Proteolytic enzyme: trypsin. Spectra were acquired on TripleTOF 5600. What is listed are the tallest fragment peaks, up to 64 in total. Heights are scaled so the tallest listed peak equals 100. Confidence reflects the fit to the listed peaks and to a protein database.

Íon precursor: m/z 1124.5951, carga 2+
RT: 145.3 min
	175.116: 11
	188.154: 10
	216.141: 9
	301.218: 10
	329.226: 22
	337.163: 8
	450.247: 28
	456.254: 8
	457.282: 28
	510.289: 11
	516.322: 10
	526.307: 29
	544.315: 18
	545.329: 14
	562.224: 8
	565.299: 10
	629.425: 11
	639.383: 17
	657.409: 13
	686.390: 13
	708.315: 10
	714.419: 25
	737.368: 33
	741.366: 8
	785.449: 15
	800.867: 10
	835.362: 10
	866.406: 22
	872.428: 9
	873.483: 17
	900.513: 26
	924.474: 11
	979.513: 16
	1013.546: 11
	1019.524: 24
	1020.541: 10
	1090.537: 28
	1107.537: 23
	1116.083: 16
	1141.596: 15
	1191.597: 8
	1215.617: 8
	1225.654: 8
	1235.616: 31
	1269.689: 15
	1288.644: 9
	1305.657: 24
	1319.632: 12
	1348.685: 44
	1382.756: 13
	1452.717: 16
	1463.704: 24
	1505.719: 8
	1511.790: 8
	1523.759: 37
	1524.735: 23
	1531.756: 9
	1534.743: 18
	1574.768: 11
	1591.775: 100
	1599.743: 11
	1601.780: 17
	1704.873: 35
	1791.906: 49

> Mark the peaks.
175.116 → y1
450.247 → y3
737.368 → y6
866.406 → y7
1107.537 → y9
1235.616 → y10
1348.685 → y11
1463.704 → y12
1534.743 → y13
1591.775 → y14
1704.873 → y15
1791.906 → y16
329.226 → b2
457.282 → b3
544.315 → b4
657.409 → b5
714.419 → b6
785.449 → b7
1269.689 → b11
1382.756 → b12
1511.790 → b13
1090.537 → y9-NH3
1574.768 → y14-NH3
526.307 → b4-H2O
639.383 → b5-H2O
188.154 → a1
516.322 → a4
1116.083 → p-NH3++

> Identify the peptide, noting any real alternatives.
1. [+144.1021]-ALQSLGADLQQIEATDFQR (prob. 99%)

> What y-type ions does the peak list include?
y1, y3, y6, y7, y9, y10, y11, y12, y13, y14, y15 and y16.

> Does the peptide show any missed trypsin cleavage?
None present.

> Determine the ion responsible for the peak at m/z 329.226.
The ion b2 gives the peak at m/z 329.226; it corresponds to the first 2 residues (AL), charge 1+.

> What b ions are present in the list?
b2, b3, b4, b5, b6, b7, b11, b12 and b13.